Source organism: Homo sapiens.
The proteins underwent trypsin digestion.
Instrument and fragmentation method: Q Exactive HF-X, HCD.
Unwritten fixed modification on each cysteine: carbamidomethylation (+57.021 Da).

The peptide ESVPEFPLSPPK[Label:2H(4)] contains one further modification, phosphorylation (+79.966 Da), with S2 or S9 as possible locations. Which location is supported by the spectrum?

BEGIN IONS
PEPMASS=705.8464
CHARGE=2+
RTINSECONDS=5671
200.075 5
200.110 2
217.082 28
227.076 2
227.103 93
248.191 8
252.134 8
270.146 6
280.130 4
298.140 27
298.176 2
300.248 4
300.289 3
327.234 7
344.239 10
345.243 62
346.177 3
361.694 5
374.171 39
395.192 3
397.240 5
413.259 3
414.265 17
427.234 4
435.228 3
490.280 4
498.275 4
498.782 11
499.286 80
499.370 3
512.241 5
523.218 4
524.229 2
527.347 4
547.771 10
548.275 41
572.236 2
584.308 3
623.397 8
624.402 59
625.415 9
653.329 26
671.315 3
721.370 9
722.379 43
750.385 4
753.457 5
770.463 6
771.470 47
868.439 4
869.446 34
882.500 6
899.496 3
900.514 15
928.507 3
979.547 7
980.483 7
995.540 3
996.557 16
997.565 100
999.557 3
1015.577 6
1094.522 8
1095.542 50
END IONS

On the basis of y9++ at 548.275, y6 at 722.379 and y9 at 1095.542, the site that fits is S9, not S2. The modification is placed on S9, which gives ESVPEFPLS[Phospho]PPK[Label:2H(4)].

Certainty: confident, 99%
Matched peaks: 248.191 = y2, 345.243 = y3, 512.241 = y4, 722.379 = y6, 361.694 = y6++, 869.446 = y7, 435.228 = y7++, 1095.542 = y9, 548.275 = y9++, 217.082 = b2, 327.234 = y3-H2O, 414.265 = y4-H3PO4, 527.347 = y5-H3PO4, 624.402 = y6-H3PO4, 771.470 = y7-H3PO4, 900.514 = y8-H3PO4, 980.483 = y8-H2O, 997.565 = y9-H3PO4, 499.286 = y9-H3PO4++, 298.140 = b3-H2O, 395.192 = b4-H2O, 227.103 = internal PE, 374.171 = internal PEF, 584.308 = internal PEFPL